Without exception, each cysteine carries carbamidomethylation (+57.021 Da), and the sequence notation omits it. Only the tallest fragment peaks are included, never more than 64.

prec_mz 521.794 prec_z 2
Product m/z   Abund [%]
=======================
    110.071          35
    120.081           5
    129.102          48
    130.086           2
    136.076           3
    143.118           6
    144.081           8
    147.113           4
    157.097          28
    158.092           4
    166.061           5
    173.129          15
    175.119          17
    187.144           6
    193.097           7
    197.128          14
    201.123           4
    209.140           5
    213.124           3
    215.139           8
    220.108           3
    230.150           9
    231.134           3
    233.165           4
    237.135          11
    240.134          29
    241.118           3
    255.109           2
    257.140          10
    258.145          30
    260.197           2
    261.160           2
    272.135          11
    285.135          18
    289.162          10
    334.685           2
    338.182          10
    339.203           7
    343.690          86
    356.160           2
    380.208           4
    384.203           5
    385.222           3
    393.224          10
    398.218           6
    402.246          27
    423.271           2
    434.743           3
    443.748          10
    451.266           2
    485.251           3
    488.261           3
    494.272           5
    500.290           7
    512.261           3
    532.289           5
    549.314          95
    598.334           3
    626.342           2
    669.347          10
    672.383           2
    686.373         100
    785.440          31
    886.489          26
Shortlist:
#1 [+43.0058]-ITVHFINR (confidence 0.99)
Formula: C47H75N15O12
Intensity explained: 86%
Backbone bonds with an ion: 7 of 7
Protein match: Adrenodoxin, mitochondrial (FDX1, P10109)
Measured neutral mass: 1041.573 Da
Residues whose order the peaks leave open: none
Explained peaks:
110.071  Imm-H
120.081  Imm-F
129.102  a1
157.097  b1
158.092  y1-NH3
173.129  int TV-CO
175.119  y1
201.123  int TV
209.140  int VH-CO
230.150  a2
233.165  int FI-CO
237.135  int VH
240.134  b2-H2O
257.140  int HF-CO
258.145  b2
261.160  int FI
272.135  y2-NH3
285.135  int HF
289.162  y2
338.182  int TVH
339.203  b3-H2O
343.690  y5++
384.203  int VHF
385.222  y3-NH3
393.224  y6++
398.218  int HFI
402.246  y3
443.748  y7++
485.251  int TVHF
494.272  b4
512.261  int HFIN
532.289  y4-NH3
549.314  y4
669.347  y5-NH3
686.373  y5
785.440  y6
886.489  y7

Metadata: Organism: Homo sapiens. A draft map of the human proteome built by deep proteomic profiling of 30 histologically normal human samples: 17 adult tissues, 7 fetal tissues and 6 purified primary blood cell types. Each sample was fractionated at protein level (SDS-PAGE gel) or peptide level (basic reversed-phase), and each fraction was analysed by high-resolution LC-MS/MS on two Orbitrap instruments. Sample conditions: clinical group: histologically normal; time: fetal; material: placenta; extract: basic reversed-phase peptide fractionation; method: basic reversed-phase fractionation, LTQ Orbitrap Elite; fraction: 13. The enzyme used for digestion was trypsin. The fragments were produced by HCD.